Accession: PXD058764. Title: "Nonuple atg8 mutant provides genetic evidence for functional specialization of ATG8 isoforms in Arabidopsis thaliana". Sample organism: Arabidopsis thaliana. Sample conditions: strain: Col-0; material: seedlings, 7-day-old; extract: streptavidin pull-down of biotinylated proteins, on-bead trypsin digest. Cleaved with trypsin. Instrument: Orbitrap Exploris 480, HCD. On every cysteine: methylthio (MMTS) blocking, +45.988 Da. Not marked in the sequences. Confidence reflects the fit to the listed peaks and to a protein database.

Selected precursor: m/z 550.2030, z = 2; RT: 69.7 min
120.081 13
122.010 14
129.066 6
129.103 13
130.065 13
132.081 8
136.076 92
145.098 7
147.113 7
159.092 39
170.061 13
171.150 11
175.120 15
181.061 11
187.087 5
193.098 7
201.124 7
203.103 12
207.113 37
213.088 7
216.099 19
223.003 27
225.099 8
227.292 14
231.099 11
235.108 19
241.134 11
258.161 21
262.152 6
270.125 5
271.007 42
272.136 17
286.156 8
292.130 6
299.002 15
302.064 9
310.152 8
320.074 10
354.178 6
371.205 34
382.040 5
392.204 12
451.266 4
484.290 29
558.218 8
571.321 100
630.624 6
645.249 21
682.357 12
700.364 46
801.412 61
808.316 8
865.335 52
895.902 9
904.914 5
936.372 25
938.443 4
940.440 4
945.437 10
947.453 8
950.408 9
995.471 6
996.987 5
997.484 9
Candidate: CCTESLVN[-17.0265]R
Match confidence: moderate
Measured neutral mass: 1098.391 Da
Fragment matches: 175.120 y1; 272.136 y2; 371.205 y3; 484.290 y4; 571.321 y5; 700.364 y6; 801.412 y7; 950.408 y8; 299.002 b2; 354.178 y3-NH3; 682.357 y6-H2O; 392.204 y7-H2O^2+; 382.040 b3-H2O; 122.010 a1; 271.007 a2